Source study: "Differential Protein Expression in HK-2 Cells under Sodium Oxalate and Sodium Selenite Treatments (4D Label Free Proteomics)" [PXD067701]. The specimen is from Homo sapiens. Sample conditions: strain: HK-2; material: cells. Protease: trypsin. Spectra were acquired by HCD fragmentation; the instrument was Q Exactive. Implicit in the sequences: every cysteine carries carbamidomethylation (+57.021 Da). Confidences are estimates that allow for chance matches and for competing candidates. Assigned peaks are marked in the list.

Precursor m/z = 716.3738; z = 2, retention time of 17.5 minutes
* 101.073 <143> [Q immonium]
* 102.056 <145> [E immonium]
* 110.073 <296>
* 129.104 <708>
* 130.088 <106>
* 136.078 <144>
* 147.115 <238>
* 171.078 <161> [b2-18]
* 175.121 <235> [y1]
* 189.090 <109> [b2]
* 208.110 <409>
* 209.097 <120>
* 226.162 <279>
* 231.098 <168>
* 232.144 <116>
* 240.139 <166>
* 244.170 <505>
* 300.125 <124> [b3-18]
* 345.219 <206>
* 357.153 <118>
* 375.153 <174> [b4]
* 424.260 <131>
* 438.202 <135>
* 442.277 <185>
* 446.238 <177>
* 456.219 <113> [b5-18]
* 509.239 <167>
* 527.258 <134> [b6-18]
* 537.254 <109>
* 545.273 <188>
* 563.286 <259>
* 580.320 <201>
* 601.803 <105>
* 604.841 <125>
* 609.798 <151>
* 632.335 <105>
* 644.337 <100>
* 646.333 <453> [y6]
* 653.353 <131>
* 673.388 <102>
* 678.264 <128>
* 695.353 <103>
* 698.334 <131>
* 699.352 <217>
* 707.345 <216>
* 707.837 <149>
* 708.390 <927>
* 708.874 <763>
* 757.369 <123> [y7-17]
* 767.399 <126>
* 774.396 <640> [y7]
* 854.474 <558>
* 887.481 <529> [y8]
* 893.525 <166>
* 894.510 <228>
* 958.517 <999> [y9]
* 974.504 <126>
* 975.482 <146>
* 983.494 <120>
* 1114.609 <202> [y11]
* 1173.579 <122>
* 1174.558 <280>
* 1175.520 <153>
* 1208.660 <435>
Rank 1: STEGVAIQGQQGTR
P(correct): 99%
Other candidates: nothing close
Formula: C57H98N20O23
Monoisotopic mass: 1430.7114 Da
Mass error: +15.1 ppm
Protein: Nuclear pore complex protein Nup205 (NUP205, Q92621)
Position in protein: 71-84
Taxon: Homo sapiens
Measured neutral mass: 1430.733 Da